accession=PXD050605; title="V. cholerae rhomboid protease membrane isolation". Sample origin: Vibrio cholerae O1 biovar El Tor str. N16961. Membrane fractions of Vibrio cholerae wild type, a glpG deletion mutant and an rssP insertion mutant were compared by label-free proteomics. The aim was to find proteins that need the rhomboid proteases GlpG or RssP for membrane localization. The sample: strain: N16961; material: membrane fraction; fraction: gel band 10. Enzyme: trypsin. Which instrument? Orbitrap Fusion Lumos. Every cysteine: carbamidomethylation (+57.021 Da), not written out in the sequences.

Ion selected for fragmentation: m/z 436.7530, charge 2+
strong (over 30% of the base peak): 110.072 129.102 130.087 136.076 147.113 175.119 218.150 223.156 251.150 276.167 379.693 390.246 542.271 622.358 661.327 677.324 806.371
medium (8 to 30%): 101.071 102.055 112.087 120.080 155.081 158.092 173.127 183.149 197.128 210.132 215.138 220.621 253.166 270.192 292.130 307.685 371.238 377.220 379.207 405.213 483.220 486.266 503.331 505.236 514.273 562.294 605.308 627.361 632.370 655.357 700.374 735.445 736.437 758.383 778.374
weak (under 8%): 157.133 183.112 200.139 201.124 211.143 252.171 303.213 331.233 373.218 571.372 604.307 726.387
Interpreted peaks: y1 +K = 147.11, y2 +A = 218.15, y3 +I = 331.23, y6 +GAY = 622.36, y7 +L = 735.45, b2 +HL = 251.15, b4 +GA = 379.21, b5 +Y = 542.27, b6 +I = 655.36, b7 +A = 726.39, y1-H2O = 129.10, y1-NH3 = 130.09, y2-H2O = 200.14, y2-NH3 = 201.12, a2 = 223.16, a5 = 514.27, a6 = 627.36, internal GAY = 292.13, internal LGAY = 405.21, H immonium = 110.07, Y immonium = 136.08
Top hit: HLGAYIAK
P(correct): 0.99
Next best: n/a
Elemental formula: C41H65N11O10; Calculated monoisotopic mass: 871.4916 Da; Precursor mass error: -0.2 ppm; Intensity explained: 42%; Backbone bonds with an ion: 6 of 7; Species: Vibrio cholerae; Order not fixed by the main ion series: G3-A4